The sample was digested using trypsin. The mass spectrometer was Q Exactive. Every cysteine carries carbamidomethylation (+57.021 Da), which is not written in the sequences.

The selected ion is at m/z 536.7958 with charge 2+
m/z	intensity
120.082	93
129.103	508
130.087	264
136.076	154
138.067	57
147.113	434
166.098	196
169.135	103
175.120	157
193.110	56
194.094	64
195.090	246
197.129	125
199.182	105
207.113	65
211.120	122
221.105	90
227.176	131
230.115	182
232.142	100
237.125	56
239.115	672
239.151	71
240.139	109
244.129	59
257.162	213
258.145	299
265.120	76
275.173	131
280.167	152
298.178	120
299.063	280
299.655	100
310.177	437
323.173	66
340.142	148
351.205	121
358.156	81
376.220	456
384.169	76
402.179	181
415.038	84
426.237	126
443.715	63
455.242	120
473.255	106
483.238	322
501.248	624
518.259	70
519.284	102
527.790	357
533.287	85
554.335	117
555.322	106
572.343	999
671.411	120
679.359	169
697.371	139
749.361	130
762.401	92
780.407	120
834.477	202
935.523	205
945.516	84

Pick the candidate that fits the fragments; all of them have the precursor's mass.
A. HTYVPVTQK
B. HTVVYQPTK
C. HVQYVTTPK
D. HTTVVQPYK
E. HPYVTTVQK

Candidate A: HTYVPVTQK. Matches among the b and y ions: 12 for A, 4 for B, 2 for C, 5 for D and 4 for E.

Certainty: 99%
Explained peaks: 129.103 [y1-H2O], 130.087 [y1-NH3], 136.076 [imm Y], 147.113 [y1], 169.135 [internal-VP-CO], 197.129 [internal-VP], 211.120 [a2], 221.105 [b2-H2O], 230.115 [internal-TQ], 237.125 [internal-TY-CO], 239.115 [b2], 257.162 [y2-H2O], 258.145 [y2-NH3], 265.120 [internal-TY], 275.173 [y2], 280.167 [internal-PVT-H2O], 298.178 [internal-PVT], 299.655 [b5^2], 376.220 [y3], 384.169 [b3-H2O], 402.179 [b3], 426.237 [internal-PVTQ], 473.255 [a4], 483.238 [b4-H2O], 501.248 [b4], 527.790 [p-H2O^2], 554.335 [y5-H2O], 555.322 [y5-NH3], 572.343 [y5], 671.411 [y6], 679.359 [b6-H2O], 697.371 [b6], 780.407 [b7-H2O], 834.477 [y7], 935.523 [y8]